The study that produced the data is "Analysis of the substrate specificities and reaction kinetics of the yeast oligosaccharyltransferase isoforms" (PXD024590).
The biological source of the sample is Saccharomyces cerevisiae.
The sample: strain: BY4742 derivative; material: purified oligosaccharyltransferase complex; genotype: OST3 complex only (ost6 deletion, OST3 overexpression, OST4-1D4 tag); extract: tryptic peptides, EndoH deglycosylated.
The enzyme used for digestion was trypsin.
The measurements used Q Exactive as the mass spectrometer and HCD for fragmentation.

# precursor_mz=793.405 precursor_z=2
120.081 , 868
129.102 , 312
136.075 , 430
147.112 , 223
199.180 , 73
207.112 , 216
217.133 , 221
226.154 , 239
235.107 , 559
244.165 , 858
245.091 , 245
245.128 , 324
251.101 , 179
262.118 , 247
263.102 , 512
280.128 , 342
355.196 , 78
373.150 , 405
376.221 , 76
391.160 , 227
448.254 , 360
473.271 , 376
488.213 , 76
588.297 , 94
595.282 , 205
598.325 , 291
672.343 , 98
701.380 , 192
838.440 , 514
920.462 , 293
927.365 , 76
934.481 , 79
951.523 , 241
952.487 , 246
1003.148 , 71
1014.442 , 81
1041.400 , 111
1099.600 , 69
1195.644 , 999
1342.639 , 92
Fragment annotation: 120.081 -> immonium F, 129.102 -> y1-H2O, 147.112 -> y1, 217.133 -> internal-PF-CO, 226.154 -> y2-H2O, 235.107 -> a2, 244.165 -> y2, 245.091 -> b2-H2O, 245.128 -> internal-PF, 263.102 -> b2, 355.196 -> y3-NH3, 373.150 -> b3-H2O, 391.160 -> b3, 473.271 -> y4, 488.213 -> b4, 588.297 -> y5, 598.325 -> y10^2, 701.380 -> y6, 838.440 -> y7, 951.523 -> y8, 1195.644 -> y10, 1342.639 -> b11
Interpretation: [Formyl]-SFQPFIHLDTQPK 0.65 or S[Formyl]FQPFIHLDTQPK 0.20 or anything else 0.15
Same sequence; the site is what is uncertain.
Protein: Dolichyl-diphosphooligosaccharide--protein glycosyltransferase subunit OST5 (OST5, Q92316)
Residues: 15-27
Organism: Saccharomyces cerevisiae
Neutral mass: 1584.795 Da